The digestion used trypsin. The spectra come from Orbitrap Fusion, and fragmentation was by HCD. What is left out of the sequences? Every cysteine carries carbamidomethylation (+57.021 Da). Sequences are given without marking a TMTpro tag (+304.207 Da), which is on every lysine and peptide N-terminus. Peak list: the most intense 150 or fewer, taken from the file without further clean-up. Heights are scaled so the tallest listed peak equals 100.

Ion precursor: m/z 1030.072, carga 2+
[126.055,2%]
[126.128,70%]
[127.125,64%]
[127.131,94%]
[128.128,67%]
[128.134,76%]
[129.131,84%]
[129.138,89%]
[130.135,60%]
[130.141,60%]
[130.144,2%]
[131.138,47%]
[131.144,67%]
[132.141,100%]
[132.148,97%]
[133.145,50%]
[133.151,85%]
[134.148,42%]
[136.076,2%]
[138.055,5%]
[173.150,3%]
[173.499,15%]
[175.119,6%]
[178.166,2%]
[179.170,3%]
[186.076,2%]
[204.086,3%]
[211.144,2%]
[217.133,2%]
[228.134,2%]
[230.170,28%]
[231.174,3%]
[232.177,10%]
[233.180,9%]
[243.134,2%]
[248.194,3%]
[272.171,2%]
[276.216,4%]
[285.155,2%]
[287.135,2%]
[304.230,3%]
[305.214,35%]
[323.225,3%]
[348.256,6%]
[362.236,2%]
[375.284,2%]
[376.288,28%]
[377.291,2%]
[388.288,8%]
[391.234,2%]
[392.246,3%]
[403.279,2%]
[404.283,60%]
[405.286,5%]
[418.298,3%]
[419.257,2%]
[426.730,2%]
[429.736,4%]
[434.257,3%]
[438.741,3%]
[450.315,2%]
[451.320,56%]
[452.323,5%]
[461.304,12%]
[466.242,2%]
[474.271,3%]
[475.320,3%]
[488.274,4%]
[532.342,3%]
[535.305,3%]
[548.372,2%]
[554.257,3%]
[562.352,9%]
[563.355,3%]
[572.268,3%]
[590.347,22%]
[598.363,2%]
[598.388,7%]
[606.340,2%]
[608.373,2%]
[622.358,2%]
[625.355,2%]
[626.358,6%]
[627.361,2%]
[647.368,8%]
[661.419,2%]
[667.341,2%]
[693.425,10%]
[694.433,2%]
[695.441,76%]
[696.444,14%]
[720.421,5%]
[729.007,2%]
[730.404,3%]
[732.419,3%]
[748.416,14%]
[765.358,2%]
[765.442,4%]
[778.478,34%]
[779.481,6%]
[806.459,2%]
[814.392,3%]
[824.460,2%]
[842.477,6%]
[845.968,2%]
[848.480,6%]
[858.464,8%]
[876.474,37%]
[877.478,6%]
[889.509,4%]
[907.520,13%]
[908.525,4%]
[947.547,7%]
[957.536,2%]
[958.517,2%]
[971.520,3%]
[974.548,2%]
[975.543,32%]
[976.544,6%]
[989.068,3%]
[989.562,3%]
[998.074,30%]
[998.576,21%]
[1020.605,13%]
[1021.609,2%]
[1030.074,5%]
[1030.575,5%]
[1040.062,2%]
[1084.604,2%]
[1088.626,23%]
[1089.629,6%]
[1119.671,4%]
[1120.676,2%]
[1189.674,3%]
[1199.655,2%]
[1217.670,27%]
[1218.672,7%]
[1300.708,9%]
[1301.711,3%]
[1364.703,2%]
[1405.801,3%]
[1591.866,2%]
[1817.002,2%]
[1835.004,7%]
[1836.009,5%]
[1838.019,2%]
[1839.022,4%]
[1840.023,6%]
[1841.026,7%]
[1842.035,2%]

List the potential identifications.
VGEGTQVLEM(ox)PFK
Match confidence: 0.99
Close rivals: n/a

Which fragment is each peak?
132.141 is reporter; 132.148 is reporter; 127.131 is reporter; 129.138 is reporter; 133.151 is reporter; 129.131 is reporter; 695.441 is y3; 128.134 is reporter; 126.128 is reporter; 131.144 is reporter; 128.128 is reporter; 127.125 is reporter; 130.135 is reporter; 130.141 is reporter; 404.283 is b1; 451.320 is y1; 133.145 is reporter; 131.138 is reporter; 134.148 is reporter; 876.474 is b6; 305.214 is intact tag; 778.478 is y4-CH4SO; 975.543 is b7; 998.074 is p-CH4SO(2+); 376.288 is a1; 1217.670 is b9; 1088.626 is b8; 590.347 is b3; 998.576 is p-CH4SO(2+) iso1; 748.416 is b5; 696.444 is y3 iso1; 907.520 is y5-CH4SO; 1020.605 is y6-CH4SO; 461.304 is b2; 562.352 is a3; 1300.708 is b10-CH4SO; 647.368 is b4; 858.464 is b6-H2O; 947.547 is a7; 598.388 is y2; 1218.672 is b9 iso1; 848.480 is a6; 976.544 is b7 iso1; 842.477 is y4; 1089.629 is b8 iso1; 877.478 is b6 iso1; 779.481 is y4-CH4SO iso1; 720.421 is a5; 405.286 is b1 iso1; 1030.074 is p(2+); 1030.575 is p(2+) iso1; 452.323 is y1 iso1; 1119.671 is y7-CH4SO; 908.525 is y5-CH4SO iso1; 1189.674 is a9; 1301.711 is b10-CH4SO iso1; 563.355 is a3 iso1; 971.520 is y5; 730.404 is b5-H2O; 1405.801 is y10-CH4SO; 1199.655 is b9-H2O; 1591.866 is y12-CH4SO; 1084.604 is y6; 243.134 is int(LE); 130.144 is reporter; 1364.703 is b10; 1120.676 is y7-CH4SO iso1; 377.291 is a1 iso1; 958.517 is b7-NH3; 1021.609 is y6-CH4SO iso1; 228.134 is int(QV); 287.135 is int(GTQ); 824.460 is y4-H2O; 957.536 is b7-H2O

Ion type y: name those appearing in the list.
y1, y2, y3, y4, y5 and y6.

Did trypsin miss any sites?
Missed cleavages: none.

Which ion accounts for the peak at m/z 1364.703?
m/z 1364.703 = b10; the first 10 residues (VGEGTQVLEM), charge 1+.

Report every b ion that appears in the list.
b1, b2, b3, b4, b5, b6, b7, b8, b9 and b10.